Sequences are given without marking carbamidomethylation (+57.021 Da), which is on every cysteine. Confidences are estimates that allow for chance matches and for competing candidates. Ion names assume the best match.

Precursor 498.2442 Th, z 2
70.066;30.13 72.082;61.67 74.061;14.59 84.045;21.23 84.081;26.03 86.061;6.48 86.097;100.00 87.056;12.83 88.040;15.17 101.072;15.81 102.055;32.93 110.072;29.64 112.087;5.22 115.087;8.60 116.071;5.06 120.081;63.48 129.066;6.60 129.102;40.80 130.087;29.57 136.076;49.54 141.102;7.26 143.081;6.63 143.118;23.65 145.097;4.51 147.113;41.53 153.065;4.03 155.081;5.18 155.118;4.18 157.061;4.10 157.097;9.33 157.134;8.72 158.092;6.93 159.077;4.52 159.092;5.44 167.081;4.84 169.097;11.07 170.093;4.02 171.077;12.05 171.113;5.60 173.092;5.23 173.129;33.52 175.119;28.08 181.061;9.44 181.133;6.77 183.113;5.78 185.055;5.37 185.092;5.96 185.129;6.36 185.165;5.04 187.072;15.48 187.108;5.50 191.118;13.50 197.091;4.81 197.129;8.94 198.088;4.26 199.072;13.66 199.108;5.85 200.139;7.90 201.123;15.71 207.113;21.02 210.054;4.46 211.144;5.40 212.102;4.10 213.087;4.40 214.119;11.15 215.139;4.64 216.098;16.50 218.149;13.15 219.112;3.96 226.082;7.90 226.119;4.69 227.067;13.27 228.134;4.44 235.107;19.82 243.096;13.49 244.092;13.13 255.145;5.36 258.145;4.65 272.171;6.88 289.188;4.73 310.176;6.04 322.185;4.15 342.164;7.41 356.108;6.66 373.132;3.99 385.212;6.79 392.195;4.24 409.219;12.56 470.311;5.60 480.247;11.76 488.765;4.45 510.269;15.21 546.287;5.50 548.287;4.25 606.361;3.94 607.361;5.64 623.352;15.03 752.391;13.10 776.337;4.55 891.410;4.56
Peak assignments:
ion	m/z
y1	175.119
y2	322.185
y3	409.219
y4	510.269
y5	623.352
y6	752.391
b2	244.092
b3	373.132
y1-NH3	158.092
y3-NH3	392.195
b2-H2O	226.082
b2-NH3	227.067
b3-NH3	356.108
a1	87.056
a2	216.098
imm(T)	74.061
imm(E-H2O)	84.045
imm(L/I)	86.097
imm(E)	102.055
imm(R-NH3)	112.087
imm(F)	120.081
What it could be: {"NEELTSFR": "99%"}
Calculated mass: 994.4720 Da; Share of listed intensity explained: 32%; Bonds covered: 6 of 7; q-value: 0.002; From protein: Phorbol-ester/DAG-type domain-containing protein (citk-2, Q21025); Position in protein: 183-190; Measured neutral mass: 994.474 Da

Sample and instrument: Species listed for the study: Caenorhabditis elegans and Homo sapiens. Protease: trypsin. Mass spectrometer Q Exactive HF, fragmentation HCD.